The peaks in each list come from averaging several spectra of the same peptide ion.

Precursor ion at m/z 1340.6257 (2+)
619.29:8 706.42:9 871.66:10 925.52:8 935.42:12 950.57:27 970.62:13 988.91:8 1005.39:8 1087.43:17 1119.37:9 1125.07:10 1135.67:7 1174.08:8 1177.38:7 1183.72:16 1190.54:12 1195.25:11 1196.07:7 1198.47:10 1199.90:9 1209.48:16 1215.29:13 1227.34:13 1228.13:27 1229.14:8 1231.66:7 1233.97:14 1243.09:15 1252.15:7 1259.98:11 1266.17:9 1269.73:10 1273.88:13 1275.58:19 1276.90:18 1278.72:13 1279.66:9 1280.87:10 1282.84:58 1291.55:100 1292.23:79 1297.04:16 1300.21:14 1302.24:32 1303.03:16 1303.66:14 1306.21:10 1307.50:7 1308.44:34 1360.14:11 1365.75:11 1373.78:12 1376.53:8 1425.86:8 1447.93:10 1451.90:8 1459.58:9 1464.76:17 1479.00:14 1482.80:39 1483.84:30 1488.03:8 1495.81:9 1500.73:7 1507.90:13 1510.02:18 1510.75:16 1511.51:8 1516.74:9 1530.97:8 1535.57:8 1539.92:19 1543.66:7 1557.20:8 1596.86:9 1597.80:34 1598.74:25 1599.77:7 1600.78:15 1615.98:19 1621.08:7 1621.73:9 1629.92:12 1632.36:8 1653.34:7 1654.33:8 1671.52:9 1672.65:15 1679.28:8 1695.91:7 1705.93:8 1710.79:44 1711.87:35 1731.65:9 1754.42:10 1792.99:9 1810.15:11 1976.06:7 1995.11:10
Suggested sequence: AEVTDVANAVLDGTDC(+57.02)VMLSGETAGGK 90%
Formula: C109H182N30O44S2
Calculated monoisotopic mass: 2679.2368 Da
Bonds covered: 10 of 26
Ion assignments: 619.29 -> y7; 706.42 -> y8; 871.66 -> b9; 950.57 -> y10; 970.62 -> b10; 1198.47 -> b12; 1209.48 -> y12; 1231.66 -> y25-H2O^2; 1425.86 -> y14; 1464.76 -> y15-H2O; 1482.80 -> y15; 1483.84 -> y15 iso1; 1597.80 -> y16; 1598.74 -> y16 iso1; 1710.79 -> y17; 1711.87 -> y17 iso1; 1792.99 -> y18-NH3; 1810.15 -> y18; 1995.11 -> y20

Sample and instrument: organism=Plasmodium falciparum. For these spectra the fragmentation method was CID. The fragment scans are low resolution (about ±0.5 m/z).